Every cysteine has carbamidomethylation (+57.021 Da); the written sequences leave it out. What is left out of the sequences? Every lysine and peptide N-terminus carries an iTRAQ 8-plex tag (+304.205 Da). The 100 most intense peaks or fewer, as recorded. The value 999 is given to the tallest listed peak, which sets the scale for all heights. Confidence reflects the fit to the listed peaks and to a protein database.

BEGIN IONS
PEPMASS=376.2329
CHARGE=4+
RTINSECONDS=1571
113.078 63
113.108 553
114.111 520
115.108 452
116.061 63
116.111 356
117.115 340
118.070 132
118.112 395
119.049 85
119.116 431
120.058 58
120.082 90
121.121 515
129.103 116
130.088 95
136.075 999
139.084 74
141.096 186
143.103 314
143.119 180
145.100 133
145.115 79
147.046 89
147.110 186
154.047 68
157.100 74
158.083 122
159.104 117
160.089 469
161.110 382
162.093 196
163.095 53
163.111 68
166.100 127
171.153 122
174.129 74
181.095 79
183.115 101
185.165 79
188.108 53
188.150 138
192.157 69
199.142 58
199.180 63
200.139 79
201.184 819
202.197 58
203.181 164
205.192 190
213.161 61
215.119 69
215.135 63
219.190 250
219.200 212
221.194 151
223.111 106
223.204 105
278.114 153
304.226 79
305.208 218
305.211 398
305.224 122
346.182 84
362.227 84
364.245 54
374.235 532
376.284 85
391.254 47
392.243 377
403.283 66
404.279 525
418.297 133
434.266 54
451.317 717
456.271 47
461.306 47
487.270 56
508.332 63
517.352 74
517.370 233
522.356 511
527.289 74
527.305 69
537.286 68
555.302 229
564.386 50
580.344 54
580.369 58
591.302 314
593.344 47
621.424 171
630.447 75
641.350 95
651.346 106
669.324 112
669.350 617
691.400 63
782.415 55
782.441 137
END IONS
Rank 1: SYNLVVAK
Match probability: 99%
Chemical formula: C55[13C]14H116N16[15N]2O18
Calculated monoisotopic mass: 1500.9125 Da
Precursor mass error: -6.7 ppm
Bonds covered: 7 of 7
Source protein: Band 4.1-like protein 2 (Epb41l2, O70318)
Neutral mass: 1500.902 Da
Fragment annotation: {"451.317": "y1", "522.356": "y2", "621.424": "y3", "392.243": "b1", "555.302": "b2", "669.350": "b3", "782.441": "b4", "651.346": "b3-18", "364.245": "a1", "527.305": "a2", "641.350": "a3", "136.075": "Imm-Y", "305.211": "whole tag", "113.108": "reporter", "114.111": "reporter", "115.108": "reporter", "116.111": "reporter", "117.115": "reporter", "118.112": "reporter", "119.116": "reporter", "121.121": "reporter"}

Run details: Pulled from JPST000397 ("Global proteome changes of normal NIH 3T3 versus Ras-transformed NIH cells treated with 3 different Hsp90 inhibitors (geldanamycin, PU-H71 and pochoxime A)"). Sample organism: Mus musculus. Protease for the digest: trypsin. Acquisition instrument: TripleTOF 5600.